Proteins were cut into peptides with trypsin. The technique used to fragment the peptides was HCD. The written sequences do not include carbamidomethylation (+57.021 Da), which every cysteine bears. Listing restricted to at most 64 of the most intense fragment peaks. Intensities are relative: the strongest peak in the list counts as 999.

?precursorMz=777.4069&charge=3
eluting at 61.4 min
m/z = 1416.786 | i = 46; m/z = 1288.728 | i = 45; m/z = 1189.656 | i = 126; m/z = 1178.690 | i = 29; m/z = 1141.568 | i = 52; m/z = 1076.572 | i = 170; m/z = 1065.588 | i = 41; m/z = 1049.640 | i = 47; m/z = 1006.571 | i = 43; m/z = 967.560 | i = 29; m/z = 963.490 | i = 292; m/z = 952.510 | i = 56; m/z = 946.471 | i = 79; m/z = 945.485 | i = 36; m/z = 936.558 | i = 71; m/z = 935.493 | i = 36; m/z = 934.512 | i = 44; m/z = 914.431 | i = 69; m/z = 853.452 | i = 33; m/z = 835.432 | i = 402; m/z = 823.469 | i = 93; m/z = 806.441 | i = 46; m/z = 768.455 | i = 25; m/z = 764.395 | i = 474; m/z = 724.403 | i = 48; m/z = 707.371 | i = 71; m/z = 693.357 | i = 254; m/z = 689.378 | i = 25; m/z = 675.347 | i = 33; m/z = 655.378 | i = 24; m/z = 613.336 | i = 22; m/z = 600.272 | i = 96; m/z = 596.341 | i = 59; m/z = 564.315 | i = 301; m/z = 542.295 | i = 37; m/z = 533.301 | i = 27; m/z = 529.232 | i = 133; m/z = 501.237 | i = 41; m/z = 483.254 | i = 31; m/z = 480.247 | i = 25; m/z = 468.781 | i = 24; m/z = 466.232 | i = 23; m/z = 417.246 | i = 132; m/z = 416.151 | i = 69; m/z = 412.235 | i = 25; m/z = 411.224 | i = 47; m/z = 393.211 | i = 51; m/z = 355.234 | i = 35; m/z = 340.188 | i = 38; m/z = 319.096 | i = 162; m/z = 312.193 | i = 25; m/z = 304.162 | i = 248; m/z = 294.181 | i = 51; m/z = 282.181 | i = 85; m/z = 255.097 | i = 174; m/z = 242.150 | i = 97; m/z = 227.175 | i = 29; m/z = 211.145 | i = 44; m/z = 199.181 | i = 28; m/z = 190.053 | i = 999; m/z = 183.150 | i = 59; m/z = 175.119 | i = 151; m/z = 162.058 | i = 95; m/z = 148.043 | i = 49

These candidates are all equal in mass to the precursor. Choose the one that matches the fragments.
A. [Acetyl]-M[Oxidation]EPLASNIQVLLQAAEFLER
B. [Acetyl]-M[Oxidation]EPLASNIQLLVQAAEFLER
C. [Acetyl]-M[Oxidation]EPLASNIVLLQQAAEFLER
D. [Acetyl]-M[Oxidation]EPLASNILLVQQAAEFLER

It is A, [Acetyl]-M[Oxidation]EPLASNIQVLLQAAEFLER. Matched fragment ions of the b and y series: 19 for A, 17 for B, 16 for C and 16 for D.

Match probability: 99%
Fragment ions: 162.058 = a1 | 175.119 = y1 | 183.150 = int(PL-CO) | 190.053 = b1 | 199.181 = int(LL-CO) | 211.145 = int(PL) | 227.175 = int(LL) | 242.150 = int(IQ) | 255.097 = b2-CH4SO | 282.181 = int(PLA) | 304.162 = y2 | 319.096 = b2 | 340.188 = int(EPL) | 355.234 = int(LLQ) | 411.224 = int(EPLA) | 416.151 = b3 | 417.246 = y3 | 483.254 = int(PLASN) | 501.237 = a4 | 529.232 = b4 | 564.315 = y4 | 596.341 = int(PLASNI) | 600.272 = b5 | 675.347 = y5-H2O | 693.357 = y5 | 764.395 = y6 | 835.432 = y7 | 914.431 = b8 | 945.485 = y8-H2O | 946.471 = y8-NH3 | 963.490 = y8 | 1006.571 = y18++ | 1076.572 = y9 | 1189.656 = y10 | 1288.728 = y11 | 1416.786 = y12